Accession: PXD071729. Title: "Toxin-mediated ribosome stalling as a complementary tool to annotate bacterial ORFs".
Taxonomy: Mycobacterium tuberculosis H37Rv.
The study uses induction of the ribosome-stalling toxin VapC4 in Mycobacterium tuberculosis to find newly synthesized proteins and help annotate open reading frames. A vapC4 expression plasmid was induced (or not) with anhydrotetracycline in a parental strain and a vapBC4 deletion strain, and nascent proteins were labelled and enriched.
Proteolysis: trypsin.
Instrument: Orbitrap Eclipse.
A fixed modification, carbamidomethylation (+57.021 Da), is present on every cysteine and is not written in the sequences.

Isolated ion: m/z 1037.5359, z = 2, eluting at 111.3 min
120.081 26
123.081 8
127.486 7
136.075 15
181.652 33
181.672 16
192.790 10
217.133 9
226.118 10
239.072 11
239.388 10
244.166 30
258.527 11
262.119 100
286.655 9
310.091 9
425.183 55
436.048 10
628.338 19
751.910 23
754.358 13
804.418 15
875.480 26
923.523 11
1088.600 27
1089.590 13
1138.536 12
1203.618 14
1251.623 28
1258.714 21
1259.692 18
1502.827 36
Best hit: FNYFPFGLNVASTASTLPK
Certainty: highly likely
Mods: none | Chemical formula: C99H144N22O27 | Bond coverage: 7 of 18 | Protein's organism: Mycobacterium tuberculosis | Precursor neutral mass: 2073.057 Da
Interpreted peaks:
120.081 26 imm. F
123.081 8 ?
127.486 7 ?
136.075 15 imm. Y
181.652 33 ?
181.672 16 ?
192.790 10 ?
217.133 9 ?
226.118 10 ?
239.072 11 ?
239.388 10 ?
244.166 30 y2
258.527 11 ?
262.119 100 b2
286.655 9 ?
310.091 9 ?
425.183 55 b3
436.048 10 ?
628.338 19 ?
751.910 23 y15++
754.358 13 ?
804.418 15 ?
875.480 26 y9
923.523 11 ?
1088.600 27 y11
1089.590 13 ?
1138.536 12 ?
1203.618 14 ?
1251.623 28 ?
1258.714 21 y13
1259.692 18 ?
1502.827 36 y15